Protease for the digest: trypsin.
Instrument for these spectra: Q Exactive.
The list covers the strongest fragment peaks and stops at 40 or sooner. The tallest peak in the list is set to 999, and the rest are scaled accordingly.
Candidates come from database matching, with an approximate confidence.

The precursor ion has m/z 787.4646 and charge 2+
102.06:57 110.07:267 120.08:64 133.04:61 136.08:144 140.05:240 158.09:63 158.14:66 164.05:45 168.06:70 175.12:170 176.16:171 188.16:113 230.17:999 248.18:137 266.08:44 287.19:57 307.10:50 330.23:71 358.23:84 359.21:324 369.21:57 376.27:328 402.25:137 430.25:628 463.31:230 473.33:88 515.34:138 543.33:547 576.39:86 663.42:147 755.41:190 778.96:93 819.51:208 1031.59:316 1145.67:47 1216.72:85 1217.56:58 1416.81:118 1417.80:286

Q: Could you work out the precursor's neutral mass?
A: 1572.915 Da, which is the difference m/z − 1.00728 multiplied by 2.

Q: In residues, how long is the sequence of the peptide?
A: It contains 11 residues.

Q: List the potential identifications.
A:
1) (+229.16)-EALPDGVSISK(+229.16)	near certain

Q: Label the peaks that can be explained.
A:
  230.17 tag ion
  430.25 b2
  543.33 b3
  376.27 y1
  359.21 b1
  1031.59 y8
  463.31 y2
  819.51 y6
  755.41 b5
  663.42 y4
  515.34 a3
  402.25 a2
  576.39 y3
  102.06 E immonium

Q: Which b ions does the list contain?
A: b1, b2, b3 and b5.

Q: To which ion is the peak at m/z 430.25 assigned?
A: The peak at m/z 430.25 comes from b2, that is, the first 2 residues (EA), charge 1+.